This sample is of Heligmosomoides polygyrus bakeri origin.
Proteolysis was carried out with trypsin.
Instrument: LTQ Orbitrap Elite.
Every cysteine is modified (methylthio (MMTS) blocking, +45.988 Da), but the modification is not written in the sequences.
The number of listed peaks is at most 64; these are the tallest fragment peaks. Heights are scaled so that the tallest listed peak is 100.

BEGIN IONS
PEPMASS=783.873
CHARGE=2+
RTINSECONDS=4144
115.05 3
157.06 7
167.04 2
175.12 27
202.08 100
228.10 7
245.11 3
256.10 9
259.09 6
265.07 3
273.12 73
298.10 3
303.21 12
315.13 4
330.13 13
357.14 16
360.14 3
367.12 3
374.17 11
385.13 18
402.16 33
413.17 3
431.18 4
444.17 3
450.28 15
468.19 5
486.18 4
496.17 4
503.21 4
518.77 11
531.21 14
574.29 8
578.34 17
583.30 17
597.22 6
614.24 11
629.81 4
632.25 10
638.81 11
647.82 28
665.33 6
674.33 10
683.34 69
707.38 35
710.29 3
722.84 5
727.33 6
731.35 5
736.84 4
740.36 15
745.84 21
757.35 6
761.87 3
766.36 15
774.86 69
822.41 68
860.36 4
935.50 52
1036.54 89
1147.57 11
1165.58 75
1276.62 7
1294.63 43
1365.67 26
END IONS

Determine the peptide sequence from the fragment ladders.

Charge 2+ and m/z 783.873 put the neutral mass of the precursor at 1565.731 Da.

We read the y series from the C-terminus, starting from water plus a proton (19.018):
y1 175.12: +156.10 = R
y2 303.21: +128.09 = K
y4 578.34: +275.13 = perhaps F + Q, or K + M(+15.99) (order unknown)
y5 707.38: +129.04 = E
y6 822.41: +115.03 = D
y7 935.50: +113.09 = L/I
y8 1036.54: +101.04 = T
y9 1165.58: +129.04 = E
y10 1294.63: +129.05 = E
y11 1365.67: +71.04 = A
What remains between the final y ion and the whole peptide (MH+)? 201.07 = perhaps N + S (order unknown)

b-ion ladder, read starting at the N-terminus, from a single proton (1.007):
b2 202.08: +201.07 = perhaps N + S (order unknown)
b3 273.12: +71.04 = A
b4 402.16: +129.04 = E
b5 531.21: +129.05 = E
b6 632.25: +101.04 = T
b8 860.36: +228.11 = perhaps D + L/I, or E + V, or M + P (order unknown)

Reading, N- to C-terminus: [201.07 Da]AEETLDE[275.13 Da]KR (unresolved stretches are given as masses). I and L are not distinguished.

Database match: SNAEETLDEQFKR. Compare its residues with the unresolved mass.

201.07: SN, 201.075 by calculation
275.13: QF, 275.127 by calculation
Calculated mass 1565.732 Da; observed 1565.731 Da.

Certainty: 99%
Marked peaks:
175.12: y1
303.21: y2
578.34: y4
707.38: y5
822.41: y6
935.50: y7
1036.54: y8
518.77: y8 2+
1165.58: y9
583.30: y9 2+
1294.63: y10
647.82: y10 2+
1365.67: y11
683.34: y11 2+
740.36: y12 2+
202.08: b2
273.12: b3
402.16: b4
531.21: b5
632.25: b6
860.36: b8
1147.57: y9-H2O
574.29: y9-H2O 2+
1276.62: y10-H2O
638.81: y10-H2O 2+
674.33: y11-H2O 2+
731.35: y12-H2O 2+
385.13: b4-NH3
614.24: b6-H2O
727.33: b7-H2O
374.17: a4
503.21: a5
774.86: precursor-H2O 2+
259.09: internal EE
315.13: internal NAE
330.13: internal AEE
360.14: internal EET
431.18: internal AEET
444.17: internal NAEE